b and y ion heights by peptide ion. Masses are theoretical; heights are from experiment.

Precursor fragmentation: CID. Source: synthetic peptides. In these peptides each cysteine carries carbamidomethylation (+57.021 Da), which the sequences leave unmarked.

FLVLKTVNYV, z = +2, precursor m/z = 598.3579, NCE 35
• 261.1598/490 (b2)
• 281.1496/160 (y2)
• 360.2282/320 (b3)
• 395.1925/180 (y3)
• 458.2867/20 (b8++)
• 468.2816/100 (y8++)
• 473.3122/210 (b4)
• 494.2609/50 (y4)
• 524.8237/40 (y9++)
• 539.8184/729 (b9++)
• 601.4072/10 (b5)
• 702.4549/70 (b6)
• 723.4036/380 (y6)
• 801.5233/330 (b7)
• 836.4876/569 (y7)
• 915.5662/360 (b8)
• 935.5560/999 (y8)
• 1048.6401/30 (y9)
• 1078.6295/120 (b9)

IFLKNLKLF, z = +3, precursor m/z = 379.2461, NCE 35
• 166.0863/60 (y1)
• 251.6730/30 (b4++)
• 260.6783/20 (y4++)
• 261.1598/220 (b2)
• 279.1703/20 (y2)
• 308.6945/20 (b5++)
• 317.6998/20 (y5++)
• 365.2365/50 (b6++)
• 374.2438/40 (b3)
• 429.2840/60 (b7++)
• 438.2893/999 (y7++)
• 485.8260/70 (b8++)
• 511.8235/709 (y8++)
• 520.3494/30 (y4)
• 634.3923/30 (y5)

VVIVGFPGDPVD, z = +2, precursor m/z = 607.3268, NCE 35
• 199.1441/20 (b2)
• 233.1132/20 (y2)
• 312.2282/60 (b3)
• 330.1660/80 (y3)
• 411.2966/110 (b4)
• 445.1929/20 (y4)
• 468.3181/60 (b5)
• 502.2144/270 (y5)
• 599.2672/999 (y6)
• 615.3865/470 (b6)
• 712.4392/20 (b7)
• 746.3356/60 (y7)
• 803.3570/200 (y8)
• 884.4876/90 (b9)
• 902.4254/70 (y9)
• 981.5404/30 (b10)
• 1080.6088/50 (b11)

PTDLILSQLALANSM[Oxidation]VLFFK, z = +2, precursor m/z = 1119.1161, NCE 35
• 427.2187/179 (b4)
• 441.2496/256 (y3)
• 540.3028/154 (b5)
• 554.3337/128 (y4)
• 653.4021/205 (y5)
• 740.4189/77 (b7)
• 749.4103/77 (y13++)
• 800.4375/102 (y6)
• 849.4684/51 (y15++)
• 868.4775/205 (b8)
• 887.4695/282 (y7)
• 906.0104/77 (y16++)
• 962.5524/282 (y17++)
• 981.5615/435 (b9)
• 1001.5125/948 (y8)
• 1052.5986/435 (b10)
• 1070.5897/51 (y19++)
• 1072.5496/999 (y9)
• 1165.6827/640 (b11)
• 1185.6337/563 (y10)
• 1236.7198/435 (b12)
• 1256.6708/717 (y11)
• 1350.7627/128 (b13)
• 1369.7548/256 (y12)
• 1437.7948/77 (b14)
• 1497.8134/102 (y13)
• 1584.8455/333 (y14)
• 1683.8986/51 (b16)
• 1697.9294/179 (y15)
• 1796.9827/179 (b17)
• 1811.0135/154 (y16)
• 1944.0510/102 (b18)

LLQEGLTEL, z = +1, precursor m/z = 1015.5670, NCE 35
• 355.2340/30 (b3)
• 362.1922/20 (y3)
• 484.2766/70 (b4)
• 532.2977/30 (y5)
• 541.2980/90 (b5)
• 654.3821/420 (b6)
• 661.3403/120 (y6)
• 755.4298/450 (b7)
• 789.3989/230 (y7)
• 884.4724/999 (b8)
• 902.4829/90 (y8)

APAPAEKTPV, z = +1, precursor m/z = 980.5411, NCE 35
• 337.1870/14 (b4)
• 408.2242/42 (b5)
• 444.2816/42 (y4)
• 537.2667/267 (b6)
• 573.3243/28 (y5)
• 665.3617/619 (b7)
• 741.4141/394 (y7)
• 766.4094/999 (b8)
• 812.4512/127 (y8)
• 863.4622/56 (b9)
• 909.5040/28 (y9)

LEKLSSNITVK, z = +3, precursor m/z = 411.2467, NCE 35
• 147.1128/80 (y1)
• 230.6601/40 (y4++)
• 243.1339/210 (b2)
• 246.1812/50 (y2)
• 286.1761/30 (b5++)
• 287.6816/30 (y5++)
• 329.6921/30 (b6++)
• 331.1976/30 (y6++)
• 347.2289/609 (y3)
• 371.2289/30 (b3)
• 374.7136/30 (y7++)
• 386.7136/70 (b7++)
• 431.2556/10 (y8++)
• 443.2556/50 (b8++)
• 460.3130/260 (y4)
• 484.3130/60 (b4)
• 493.7795/20 (b9++)
• 495.3031/999 (y9++)
• 543.3137/20 (b10++)
• 559.8244/789 (y10++)
• 571.3450/40 (b5)
• 574.3559/120 (y5)
• 658.3770/30 (b6)
• 661.3879/60 (y6)
• 748.4199/40 (y7)
• 772.4199/110 (b7)
• 861.5040/50 (y8)

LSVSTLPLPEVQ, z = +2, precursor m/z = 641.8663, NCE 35
• 246.1448/20 (y2)
• 375.1874/10 (y3)
• 387.2238/20 (b4)
• 472.2402/569 (y4)
• 488.2715/50 (b5)
• 585.3243/40 (y5)
• 601.3555/430 (b6)
• 682.3770/999 (y6)
• 698.4083/20 (b7)
• 795.4611/240 (y7)
• 811.4924/360 (b8)
• 896.5088/40 (y8)
• 983.5408/30 (y9)
• 1037.5878/50 (b10)
• 1136.6561/110 (b11)

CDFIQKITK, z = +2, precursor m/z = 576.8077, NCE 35
• 245.1734/40 (y4++)
• 248.1605/400 (y2)
• 276.0649/500 (b2)
• 361.2445/280 (y3)
• 365.7447/20 (y6++)
• 396.6891/40 (b6++)
• 423.1333/739 (b3)
• 439.2789/759 (y7++)
• 453.2311/120 (b7++)
• 489.3395/480 (y4)
• 496.7924/300 (y8++)
• 503.7549/340 (b8++)
• 536.2173/340 (b4)
• 617.3981/799 (y5)
• 664.2759/240 (b5)
• 730.4822/659 (y6)
• 792.3709/180 (b6)
• 877.5505/999 (y7)
• 905.4550/460 (b7)
• 992.5775/80 (y8)
• 1006.5026/619 (b8)

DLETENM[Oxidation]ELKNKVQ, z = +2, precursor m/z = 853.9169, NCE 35
• 358.1609/30 (b3)
• 374.2398/40 (y3)
• 459.2086/20 (b4)
• 488.2827/70 (y4)
• 560.2950/30 (y9++)
• 588.2512/30 (b5)
• 616.3777/120 (y5)
• 624.8163/20 (y10++)
• 667.3007/30 (b11++)
• 675.3401/100 (y11++)
• 702.2941/20 (b6)
• 729.4617/70 (y6)
• 731.3481/100 (b12++)
• 739.8614/190 (y12++)
• 780.8823/999 (b13++)
• 796.4034/220 (y13++)
• 858.5043/20 (y7)
• 978.3721/40 (b8)
• 1005.5397/30 (y8)
• 1091.4562/90 (b9)
• 1119.5826/80 (y9)
• 1219.5511/30 (b10)
• 1248.6252/20 (y10)
• 1333.5940/70 (b11)
• 1349.6730/20 (y11)
• 1461.6890/70 (b12)